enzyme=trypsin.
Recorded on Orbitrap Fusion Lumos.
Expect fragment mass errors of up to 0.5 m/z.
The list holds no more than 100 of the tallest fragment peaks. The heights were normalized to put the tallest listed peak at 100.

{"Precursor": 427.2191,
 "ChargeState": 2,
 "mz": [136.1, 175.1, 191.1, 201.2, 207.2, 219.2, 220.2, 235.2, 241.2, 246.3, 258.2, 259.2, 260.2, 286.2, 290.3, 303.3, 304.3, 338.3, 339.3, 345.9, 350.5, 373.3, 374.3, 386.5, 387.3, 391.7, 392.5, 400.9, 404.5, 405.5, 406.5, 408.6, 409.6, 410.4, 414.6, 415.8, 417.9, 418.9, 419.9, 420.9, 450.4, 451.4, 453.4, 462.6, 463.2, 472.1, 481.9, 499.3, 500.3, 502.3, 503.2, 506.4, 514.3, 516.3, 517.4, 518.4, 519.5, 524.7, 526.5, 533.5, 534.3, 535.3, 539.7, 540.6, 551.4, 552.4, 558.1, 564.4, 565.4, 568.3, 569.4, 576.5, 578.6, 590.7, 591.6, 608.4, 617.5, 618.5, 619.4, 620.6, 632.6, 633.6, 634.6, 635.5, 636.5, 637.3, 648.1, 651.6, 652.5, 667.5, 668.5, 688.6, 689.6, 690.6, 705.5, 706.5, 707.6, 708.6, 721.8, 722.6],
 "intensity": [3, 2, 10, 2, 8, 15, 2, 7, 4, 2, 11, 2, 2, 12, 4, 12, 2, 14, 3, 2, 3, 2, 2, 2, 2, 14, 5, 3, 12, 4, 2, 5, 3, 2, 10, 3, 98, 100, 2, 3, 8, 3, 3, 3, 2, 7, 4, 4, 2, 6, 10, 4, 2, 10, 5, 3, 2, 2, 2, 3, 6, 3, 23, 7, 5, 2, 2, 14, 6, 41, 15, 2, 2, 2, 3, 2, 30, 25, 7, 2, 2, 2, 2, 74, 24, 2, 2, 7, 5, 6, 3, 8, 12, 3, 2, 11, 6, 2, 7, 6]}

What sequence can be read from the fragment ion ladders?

A precursor at m/z 427.2191 with charge 2+ means a neutral mass of 852.424 Da.

y-ion ladder, read starting at the C-terminus, from H2O plus a proton (19.018):
y2 246.3: +227.3 = a gap consistent with A + R, or K/Q + V, or L/I + N
y3 303.3: +57.0 = G
y4 450.4: +147.1 = F
y5 564.4: +114.0 = N
y6 635.5: +71.1 = A
y7 706.5: +71.0 = A
Whole peptide (MH+) minus the last y ion: 146.9 = F

b series, read from the N-terminus, starting from a proton (1.007):
b2 219.2: +218.2 = a gap consistent with A + F, or A + M(+15.99), or C + D, or M + S
b3 290.3: +71.1 = A
b5 551.4: +261.1 = a gap consistent with F + N, or M(+15.99) + N
b6 608.4: +57.0 = G
From the last b ion to the whole peptide (MH+, less water): 227.0 = a gap consistent with A + R, or K/Q + V, or L/I + N

Reading, N- to C-terminus: FAANFG[227.3] (unresolved stretches are given as masses).

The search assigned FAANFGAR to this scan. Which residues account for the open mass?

The gap of 227.3 is AR, calculated 227.138.
Calculated mass 852.424 Da; observed 852.424 Da.

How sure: confident
Labelled peaks:
  191.1 a2
  219.2 b2
  246.3 y2
  286.2 y3-17
  290.3 b3
  303.3 y3
  387.3 b4-17
  417.9 precursor-18^2
  450.4 y4
  451.4 y4 iso1
  533.5 b5-18
  534.3 b5-17
  535.3 b5-17 iso1
  551.4 b5
  552.4 b5 iso1
  564.4 y5
  565.4 y5 iso1
  608.4 b6
  635.5 y6
  636.5 y6 iso1
  706.5 y7
  707.6 y7 iso1